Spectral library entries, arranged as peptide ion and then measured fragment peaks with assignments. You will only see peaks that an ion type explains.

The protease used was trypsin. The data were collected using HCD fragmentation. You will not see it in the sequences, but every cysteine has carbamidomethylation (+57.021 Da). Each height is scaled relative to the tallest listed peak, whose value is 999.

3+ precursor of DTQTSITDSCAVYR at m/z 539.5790
101.071 (293) = immonium Q
136.076 (652) = immonium Y
158.092 (171) = y1-NH3
175.119 (999) = y1
189.087 (425) = a2
199.071 (288) = b2-H2O
217.082 (340) = b2
321.156 (210) = y2-NH3
338.183 (409) = y2
437.250 (347) = y3
508.288 (744) = y4
668.317 (410) = y5
755.349 (426) = y6
870.379 (286) = y7
971.426 (102) = y8
Confidence: confident

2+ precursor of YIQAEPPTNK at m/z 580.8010
101.072 (78) = immonium Q
102.055 (32) = immonium E
129.103 (186) = y1-H2O
130.087 (46) = y1-NH3
136.076 (491) = immonium Y
147.113 (64) = y1
199.108 (18) = internal-PT
200.103 (63) = internal-QA
227.103 (31) = internal-EP
242.150 (38) = internal-IQ
244.130 (19) = y2-NH3
249.160 (473) = a2
261.157 (50) = y2
277.155 (70) = b2
278.658 (53) = y5^2+
296.161 (38) = internal-PPT
311.136 (39) = internal-QAE-H2O
329.146 (53) = internal-QAE
405.215 (74) = b3
410.204 (16) = internal-PPTN
433.722 (108) = y8-H2O^2+
459.257 (147) = y4
538.299 (88) = y5-H2O
539.283 (62) = y5-NH3
556.310 (999) = y5
588.271 (31) = b5-NH3
667.342 (53) = y6-H2O
685.353 (45) = y6
756.391 (124) = y7
867.424 (133) = y8-NH3
884.451 (70) = y8
Confidence: confident

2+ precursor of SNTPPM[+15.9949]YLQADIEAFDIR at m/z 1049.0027
120.081 (110) = immonium F
136.076 (140) = immonium Y
171.113 (112) = internal-TP-CO
175.119 (247) = y1
181.097 (40) = internal-TP-H2O
185.056 (32) = b2-NH3
199.108 (99) = internal-TP
202.083 (160) = b2
245.096 (38) = internal-PM[+15.9949]
271.176 (30) = y2-NH3
285.120 (93) = b3-H2O
288.204 (999) = y2
303.131 (86) = b3
342.149 (95) = internal-PPM[+15.9949]
403.230 (47) = y3
505.212 (33) = internal-PPM[+15.9949]Y
550.300 (49) = y4
618.295 (42) = internal-PPM[+15.9949]YL
621.336 (114) = y5
746.357 (32) = internal-PPM[+15.9949]YLQ
750.378 (101) = y6
849.415 (38) = y14^2+
863.463 (215) = y7
865.942 (436) = y15-CH4SO^2+
897.941 (337) = y15^2+
978.490 (97) = y8
1160.566 (48) = y10-NH3
1177.585 (239) = y10
1290.673 (229) = y11
1453.737 (103) = y12
1454.735 (104) = y12 iso1
1697.833 (87) = y14
1730.880 (39) = y15-CH4SO
Confidence: confident